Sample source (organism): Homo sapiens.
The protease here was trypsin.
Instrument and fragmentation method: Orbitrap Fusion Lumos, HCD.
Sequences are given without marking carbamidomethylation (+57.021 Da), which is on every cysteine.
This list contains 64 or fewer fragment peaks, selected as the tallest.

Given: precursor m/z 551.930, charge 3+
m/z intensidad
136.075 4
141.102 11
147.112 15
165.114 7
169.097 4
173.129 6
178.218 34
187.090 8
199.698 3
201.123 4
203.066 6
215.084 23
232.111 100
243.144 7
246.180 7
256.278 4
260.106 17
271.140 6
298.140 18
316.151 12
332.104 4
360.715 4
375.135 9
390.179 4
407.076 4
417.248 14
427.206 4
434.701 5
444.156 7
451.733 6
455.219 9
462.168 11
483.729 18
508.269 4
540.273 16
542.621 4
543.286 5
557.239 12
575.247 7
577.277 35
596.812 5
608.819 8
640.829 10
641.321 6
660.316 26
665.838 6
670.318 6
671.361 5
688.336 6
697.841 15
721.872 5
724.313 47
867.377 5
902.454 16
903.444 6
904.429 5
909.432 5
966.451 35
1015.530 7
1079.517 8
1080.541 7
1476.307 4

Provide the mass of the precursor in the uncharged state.
Result 1652.768 Da; calc: (m/z − 1.00728) × 3.

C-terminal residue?
K (lysine).

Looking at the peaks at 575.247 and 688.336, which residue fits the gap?
The peaks are 113.089 apart, matching leucine or isoleucine (L/I) with residue mass 113.084.

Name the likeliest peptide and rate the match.
CVDSLLK(+114.04)M(+15.99)CGNVK 0.99

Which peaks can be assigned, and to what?
- y1, 147.112
- y2, 246.180
- y4, 417.248
- y5, 577.277
- y6, 724.313
- y7, 966.451
- y7 2+, 483.729
- y8, 1079.517
- y8 2+, 540.273
- y9 2+, 596.812
- y11 2+, 697.841
- b2, 260.106
- b3, 375.135
- b4, 462.168
- b5, 575.247
- b6, 688.336
- y6-CH4SO, 660.316
- y7-CH4SO, 902.454
- y7-CH4SO 2+, 451.733
- y8-CH4SO 2+, 508.269
- b4-H2O, 444.156
- b5-H2O, 557.239
- b6-H2O, 670.318
- a2, 232.111
- internal-SL-CO, 173.129
- internal-SL, 201.123
- internal-DS, 203.066
- internal-GNV, 271.140
- internal-DSL-H2O, 298.140
- internal-DSL, 316.151
- internal-CGN, 332.104
- internal-K(+114.04)M(+15.99), 390.179

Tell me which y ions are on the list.
y1, y2, y4, y5, y6, y7, y8, y9 and y11.

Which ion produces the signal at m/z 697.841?
The peak at m/z 697.841 belongs to y11 2+, i.e. the last 11 residues (DSLLKMCGNVK), charge 2+.

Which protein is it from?
E3 ubiquitin-protein ligase RNF213 (RNF213, Q63HN8), residues 1156 to 1168.